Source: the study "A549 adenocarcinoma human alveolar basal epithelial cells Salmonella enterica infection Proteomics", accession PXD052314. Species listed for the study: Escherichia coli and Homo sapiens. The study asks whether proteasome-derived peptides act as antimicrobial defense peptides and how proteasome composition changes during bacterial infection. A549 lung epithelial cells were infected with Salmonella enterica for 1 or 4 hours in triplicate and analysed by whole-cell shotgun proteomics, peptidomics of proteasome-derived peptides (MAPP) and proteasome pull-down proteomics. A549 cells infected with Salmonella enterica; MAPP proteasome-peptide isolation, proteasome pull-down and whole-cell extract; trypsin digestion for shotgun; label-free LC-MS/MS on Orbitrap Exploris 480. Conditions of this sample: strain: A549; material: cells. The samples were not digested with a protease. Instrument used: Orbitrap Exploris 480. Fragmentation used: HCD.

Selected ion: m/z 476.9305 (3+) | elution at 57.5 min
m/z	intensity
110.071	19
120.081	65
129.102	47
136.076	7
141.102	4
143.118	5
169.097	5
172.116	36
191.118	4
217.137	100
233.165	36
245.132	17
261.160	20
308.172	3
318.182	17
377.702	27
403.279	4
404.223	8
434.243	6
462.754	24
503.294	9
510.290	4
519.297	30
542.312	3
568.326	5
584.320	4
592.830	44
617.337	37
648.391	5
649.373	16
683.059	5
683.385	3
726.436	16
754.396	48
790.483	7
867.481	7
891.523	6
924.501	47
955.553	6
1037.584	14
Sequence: MLFLGLHNVRQT
Conf.: 99%
Chemical formula: C64H105N19O16S | Calculated monoisotopic mass: 1427.7707 Da | Share of listed intensity explained: 78% | Bond coverage: 9 of 11 | From protein: Aspartate--tRNA ligase, cytoplasmic (DARS1, P14868)
Fragment annotation:
110.071	19	imm(H)
120.081	65	imm(F)
129.102	47	unknown
136.076	7	unknown
141.102	4	unknown
143.118	5	unknown
169.097	5	unknown
172.116	36	unknown
191.118	4	unknown
217.137	100	a2
233.165	36	int(LF-CO)
245.132	17	b2
261.160	20	int(LF)
308.172	3	int(GLH)
318.182	17	int(FLG)
377.702	27	y6 2+
403.279	4	unknown
404.223	8	y3
434.243	6	y7 2+
462.754	24	y8 2+
503.294	9	y4
510.290	4	y9-H2O 2+
519.297	30	y9 2+
542.312	3	unknown
568.326	5	unknown
584.320	4	y10-NH3 2+
592.830	44	y10 2+
617.337	37	y5
648.391	5	unknown
649.373	16	y11 2+
683.059	5	unknown
683.385	3	unknown
726.436	16	unknown
754.396	48	y6
790.483	7	unknown
867.481	7	y7
891.523	6	unknown
924.501	47	y8
955.553	6	unknown
1037.584	14	y9